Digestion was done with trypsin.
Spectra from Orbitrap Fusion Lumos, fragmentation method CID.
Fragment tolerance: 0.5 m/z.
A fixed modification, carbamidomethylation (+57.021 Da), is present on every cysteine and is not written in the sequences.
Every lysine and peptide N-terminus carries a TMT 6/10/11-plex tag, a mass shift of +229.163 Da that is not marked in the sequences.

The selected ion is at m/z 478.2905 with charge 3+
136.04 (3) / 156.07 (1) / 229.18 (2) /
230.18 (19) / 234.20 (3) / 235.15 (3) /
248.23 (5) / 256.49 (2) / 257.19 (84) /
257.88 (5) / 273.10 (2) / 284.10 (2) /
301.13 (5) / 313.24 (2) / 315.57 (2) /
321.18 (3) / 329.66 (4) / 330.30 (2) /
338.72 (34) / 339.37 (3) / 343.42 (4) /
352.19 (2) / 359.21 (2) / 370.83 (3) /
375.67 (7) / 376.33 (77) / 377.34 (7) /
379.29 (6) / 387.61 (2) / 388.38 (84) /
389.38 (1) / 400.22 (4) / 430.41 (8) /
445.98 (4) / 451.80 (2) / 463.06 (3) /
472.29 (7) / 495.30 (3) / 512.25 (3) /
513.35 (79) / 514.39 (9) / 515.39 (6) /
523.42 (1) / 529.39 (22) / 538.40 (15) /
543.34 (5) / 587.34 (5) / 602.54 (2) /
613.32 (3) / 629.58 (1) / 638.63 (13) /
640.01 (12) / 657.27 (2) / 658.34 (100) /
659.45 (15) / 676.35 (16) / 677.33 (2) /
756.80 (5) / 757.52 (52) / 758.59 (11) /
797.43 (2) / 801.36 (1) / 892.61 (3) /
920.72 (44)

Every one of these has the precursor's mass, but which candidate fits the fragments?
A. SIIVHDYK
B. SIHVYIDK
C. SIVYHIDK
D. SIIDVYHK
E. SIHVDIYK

(D)
Matched b and y ions by option: 5 for A, 4 for B, 4 for C, 13 for D and 4 for E.

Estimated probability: 99%
Ion assignments: 658.34 is b4 or y3-H2O, 257.19 is y2++, 388.38 is y4++, 513.35 is y2, 376.33 is y1, 757.52 is b5, 920.72 is b6, 338.72 is y3++, 529.39 is b7++, 676.35 is y3, 758.59 is b5 13C, 514.39 is y2 13C, 430.41 is b2, 377.34 is y1 13C, 543.34 is b3, 445.98 is y5++, 136.04 is imm(Y), 677.33 is y3 13C